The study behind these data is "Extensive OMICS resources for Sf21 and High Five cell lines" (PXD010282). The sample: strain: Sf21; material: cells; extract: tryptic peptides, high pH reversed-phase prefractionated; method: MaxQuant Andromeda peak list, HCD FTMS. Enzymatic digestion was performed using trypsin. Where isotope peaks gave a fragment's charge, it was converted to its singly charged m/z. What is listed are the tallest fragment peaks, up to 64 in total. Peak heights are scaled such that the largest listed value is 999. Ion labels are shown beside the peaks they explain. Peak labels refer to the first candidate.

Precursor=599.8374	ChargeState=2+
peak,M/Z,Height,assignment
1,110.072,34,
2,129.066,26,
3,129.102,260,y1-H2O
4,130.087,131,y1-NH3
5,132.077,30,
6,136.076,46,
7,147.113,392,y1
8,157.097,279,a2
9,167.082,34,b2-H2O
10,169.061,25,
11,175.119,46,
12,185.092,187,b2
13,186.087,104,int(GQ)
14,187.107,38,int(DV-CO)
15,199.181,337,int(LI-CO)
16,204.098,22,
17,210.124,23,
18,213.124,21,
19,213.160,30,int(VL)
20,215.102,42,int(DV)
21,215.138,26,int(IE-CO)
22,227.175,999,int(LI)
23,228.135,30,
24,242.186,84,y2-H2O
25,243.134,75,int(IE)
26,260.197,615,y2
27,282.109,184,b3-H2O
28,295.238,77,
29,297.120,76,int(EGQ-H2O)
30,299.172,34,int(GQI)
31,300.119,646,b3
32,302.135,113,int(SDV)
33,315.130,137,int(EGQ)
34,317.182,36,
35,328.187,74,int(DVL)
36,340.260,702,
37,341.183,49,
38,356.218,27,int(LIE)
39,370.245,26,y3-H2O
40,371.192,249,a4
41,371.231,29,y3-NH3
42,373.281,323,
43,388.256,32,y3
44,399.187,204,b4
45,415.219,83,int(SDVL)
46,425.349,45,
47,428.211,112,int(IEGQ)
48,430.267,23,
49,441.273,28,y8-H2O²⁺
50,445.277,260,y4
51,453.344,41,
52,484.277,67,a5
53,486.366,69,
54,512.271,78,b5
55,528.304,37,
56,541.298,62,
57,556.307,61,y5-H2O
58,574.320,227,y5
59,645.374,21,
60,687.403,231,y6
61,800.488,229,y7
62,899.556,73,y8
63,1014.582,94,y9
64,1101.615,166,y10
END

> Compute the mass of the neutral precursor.
1197.660 Da, where the mass equals 2 times (m/z − 1.00728).

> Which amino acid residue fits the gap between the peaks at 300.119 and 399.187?
For a gap of 99.068, the match is valine (V), with residue mass 99.068.

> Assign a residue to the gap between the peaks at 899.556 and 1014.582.
gap=115.026; residue=aspartate (D); residue mass=115.027

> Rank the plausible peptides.
PSDVLIEGQIK (confident, 99%)

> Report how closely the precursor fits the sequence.
With a calculated m/z of 599.8375, the error comes to -0.2 ppm.